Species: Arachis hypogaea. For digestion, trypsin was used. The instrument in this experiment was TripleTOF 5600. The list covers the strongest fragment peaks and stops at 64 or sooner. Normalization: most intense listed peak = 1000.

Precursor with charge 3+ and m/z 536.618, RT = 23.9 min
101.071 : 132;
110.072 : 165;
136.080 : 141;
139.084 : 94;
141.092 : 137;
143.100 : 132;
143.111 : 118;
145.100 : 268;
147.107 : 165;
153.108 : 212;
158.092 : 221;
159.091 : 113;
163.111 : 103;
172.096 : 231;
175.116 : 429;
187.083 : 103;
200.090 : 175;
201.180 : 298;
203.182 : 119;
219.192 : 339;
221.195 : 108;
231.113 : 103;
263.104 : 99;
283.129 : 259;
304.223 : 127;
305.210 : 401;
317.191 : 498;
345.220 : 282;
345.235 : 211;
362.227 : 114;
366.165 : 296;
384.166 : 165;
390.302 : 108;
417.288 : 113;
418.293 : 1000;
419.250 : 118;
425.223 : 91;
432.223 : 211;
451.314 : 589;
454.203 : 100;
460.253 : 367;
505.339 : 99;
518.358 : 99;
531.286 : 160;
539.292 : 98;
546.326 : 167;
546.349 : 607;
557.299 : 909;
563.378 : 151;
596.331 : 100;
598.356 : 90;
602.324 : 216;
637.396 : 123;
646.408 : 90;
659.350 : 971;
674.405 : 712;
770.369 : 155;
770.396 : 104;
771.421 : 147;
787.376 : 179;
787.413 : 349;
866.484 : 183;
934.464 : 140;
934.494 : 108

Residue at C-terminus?
Arginine, R.

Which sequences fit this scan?
(itraq8)-LQQFQGAVDAAR
Confidence in the match: high
Runners-up: none found

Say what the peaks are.
418.293 is b1; 659.350 is y7; 674.405 is b3; 546.349 is b2; 317.191 is y3; 175.116 is y1; 305.210 is tag ion; 787.413 is y8; 158.092 is y1-NH3; 602.324 is y6; 432.223 is y4; 531.286 is y5; 770.369 is y8-NH3; 934.464 is y9; 101.071 is Q immonium; 390.302 is a1; 518.358 is a2; 646.408 is a3

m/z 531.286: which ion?
For m/z 531.286, the assignment is y5: the last 5 residues (VDAAR), charge 1+.

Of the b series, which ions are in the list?
b1, b2 and b3.